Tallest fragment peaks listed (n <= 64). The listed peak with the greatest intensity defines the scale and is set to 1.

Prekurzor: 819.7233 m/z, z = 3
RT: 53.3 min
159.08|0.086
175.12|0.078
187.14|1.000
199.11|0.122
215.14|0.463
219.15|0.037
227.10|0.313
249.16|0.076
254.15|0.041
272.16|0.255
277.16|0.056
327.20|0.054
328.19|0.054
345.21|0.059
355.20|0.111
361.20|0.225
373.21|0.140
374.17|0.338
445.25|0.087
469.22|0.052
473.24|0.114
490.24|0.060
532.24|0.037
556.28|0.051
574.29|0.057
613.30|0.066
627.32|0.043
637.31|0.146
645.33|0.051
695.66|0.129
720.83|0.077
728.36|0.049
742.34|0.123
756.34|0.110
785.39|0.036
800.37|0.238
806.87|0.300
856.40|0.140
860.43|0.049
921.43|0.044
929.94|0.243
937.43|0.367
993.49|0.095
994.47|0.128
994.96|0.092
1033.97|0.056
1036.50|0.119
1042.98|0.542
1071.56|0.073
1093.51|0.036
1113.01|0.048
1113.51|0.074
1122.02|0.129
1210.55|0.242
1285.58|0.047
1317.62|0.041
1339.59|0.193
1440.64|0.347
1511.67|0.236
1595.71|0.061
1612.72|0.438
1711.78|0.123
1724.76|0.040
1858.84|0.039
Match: TLGTPEFVTATEC(pam)VHYFEWR
Confidence: very likely
Calculated monoisotopic mass: 2456.1471 Da; Precursor error: +0.4 ppm; Matched intensity: 85%; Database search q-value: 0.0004; Protein: Cation-independent mannose-6-phosphate receptor (IGF2R, P11717); Neutral mass: 2456.148 Da
Ion assignments:
175.12 y(1)
361.20 y(2)
490.24 y(3)
637.31 y(4)
800.37 y(5)
937.43 y(6)
469.22 y(6)^2
1036.50 y(7)
1210.55 y(8)
1339.59 y(9)
1440.64 y(10)
720.83 y(10)^2
1511.67 y(11)
756.34 y(11)^2
1612.72 y(12)
806.87 y(12)^2
1711.78 y(13)
856.40 y(13)^2
1858.84 y(14)
929.94 y(14)^2
1042.98 y(16)^2
1093.51 y(17)^2
1122.02 y(18)^2
215.14 b(2)
272.16 b(3)
373.21 b(4)
1595.71 y(12)-NH3
921.43 y(14)-NH3^2
1033.97 y(16)-H2O^2
1113.01 y(18)-H2O^2
1113.51 y(18)-NH3^2
254.15 b(3)-H2O
355.20 b(4)-H2O
728.36 b(7)-H2O
187.14 a(2)
345.21 a(4)
159.08 internal GT
199.11 internal TP
227.10 internal PE
374.17 internal PEF
473.24 internal PEFV
574.29 internal PEFVT
645.33 internal PEFVTA

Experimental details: The sample was taken from Homo sapiens. The sample: strain: HEK-293T; material: cells; genotype: Flag empty vector; treatment: anti-Flag immunoprecipitation; time: 48 h after transfection; extract: Flag M2-agarose pull-down, SDS-PAGE. The peptides come from proteins digested with trypsin. Acquired on Orbitrap Fusion Lumos with HCD.